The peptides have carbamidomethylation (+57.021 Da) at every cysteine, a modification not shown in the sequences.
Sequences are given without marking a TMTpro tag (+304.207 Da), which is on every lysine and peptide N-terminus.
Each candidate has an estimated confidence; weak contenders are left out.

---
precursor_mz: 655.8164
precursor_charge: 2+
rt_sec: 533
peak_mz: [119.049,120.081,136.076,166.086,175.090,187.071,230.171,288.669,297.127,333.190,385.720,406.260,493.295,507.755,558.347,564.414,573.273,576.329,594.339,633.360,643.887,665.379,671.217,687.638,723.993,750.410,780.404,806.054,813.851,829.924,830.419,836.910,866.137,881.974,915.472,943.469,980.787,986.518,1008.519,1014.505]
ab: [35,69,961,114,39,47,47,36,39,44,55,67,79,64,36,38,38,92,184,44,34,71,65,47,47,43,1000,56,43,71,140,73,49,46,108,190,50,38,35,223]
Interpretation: TSTADYAMF
How sure: 99%
Mods: only the fixed ones | Molecular formula: C52[13C]7H88N10[15N]2O19S | Share of listed intensity explained: 71% | Protein: Fibrinogen gamma chain (FGG, P02679) | Position in protein: 283-291 | Peptide ends: one end was not made by the enzyme | Stretches of unproven order: none
Ion assignments: 120.081 = immonium F, 136.076 = immonium Y, 166.086 = y1, 187.071 = internal AD, 297.127 = y2, 406.260 = b1, 493.295 = b2, 576.329 = b3-H2O, 594.339 = b3, 665.379 = b4, 780.404 = b5, 915.472 = a6, 943.469 = b6, 1014.505 = b7

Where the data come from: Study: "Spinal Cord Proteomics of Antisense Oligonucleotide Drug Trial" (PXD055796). organism=Homo sapiens. Sample conditions: run type: fraction series; material: spinal cord tissue; extract: high-pH reversed-phase peptide fraction; fraction: 62. Peptides were generated by digestion with trypsin. Fragmentation was carried out by HCD, with Orbitrap Astral as the instrument.